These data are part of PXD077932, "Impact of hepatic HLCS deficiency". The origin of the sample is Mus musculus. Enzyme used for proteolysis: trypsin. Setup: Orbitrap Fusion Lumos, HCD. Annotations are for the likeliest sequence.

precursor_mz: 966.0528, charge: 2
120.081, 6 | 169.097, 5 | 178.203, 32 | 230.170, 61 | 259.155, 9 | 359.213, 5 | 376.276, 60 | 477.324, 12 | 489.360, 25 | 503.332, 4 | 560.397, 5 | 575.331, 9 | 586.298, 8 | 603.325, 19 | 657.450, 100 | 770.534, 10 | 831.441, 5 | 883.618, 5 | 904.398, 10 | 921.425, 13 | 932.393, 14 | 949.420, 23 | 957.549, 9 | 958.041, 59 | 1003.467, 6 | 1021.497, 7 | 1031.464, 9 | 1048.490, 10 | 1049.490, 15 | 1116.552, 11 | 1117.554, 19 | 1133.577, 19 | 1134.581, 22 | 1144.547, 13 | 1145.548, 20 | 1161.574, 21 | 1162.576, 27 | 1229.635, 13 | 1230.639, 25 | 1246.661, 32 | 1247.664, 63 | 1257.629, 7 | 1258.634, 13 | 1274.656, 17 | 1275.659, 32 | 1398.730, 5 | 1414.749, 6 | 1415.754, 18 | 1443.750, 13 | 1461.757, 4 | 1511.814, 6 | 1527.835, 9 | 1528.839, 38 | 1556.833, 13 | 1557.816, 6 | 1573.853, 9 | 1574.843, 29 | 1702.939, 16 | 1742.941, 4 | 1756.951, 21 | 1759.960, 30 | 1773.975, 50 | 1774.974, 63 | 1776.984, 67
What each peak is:
376.276  y1+ +K[+229.1629]
489.360  y2+ +L
560.397  y3+ +A
657.450  y4+ +P
770.534  y5+ +I
883.618  y6+ +L
603.325  b5+
949.420  b8+ +GC[+57.0215]E
1048.490  b9+ +V
1161.574  b10+ +L
1274.656  b11+ +I
586.298  b5-NH3+
932.393  b8-NH3+
1031.464  b9-NH3+
1144.547  b10-NH3+
1257.629  b11-NH3+
575.331  a5+
921.425  a8+
1133.577  a10+
1246.661  a11+
957.549  parent-NH3++
120.081  imm F
230.170  whole tag
1134.581  a10+ 13C
1162.576  b10+ 13C
Peptide candidates: {"RFGLEGC[+57.0215]EVLIPALK[+229.1629]": 0.99}
Modifications: carbamidomethylation on C7 and a TMT 6/10/11-plex tag on K15
Explained intensity: 41%
Bond coverage: 8 of 14
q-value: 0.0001
Taxon: Mus musculus
Measured neutral mass: 1930.091 Da
Stretches of unproven order: R1-E5, G6-E8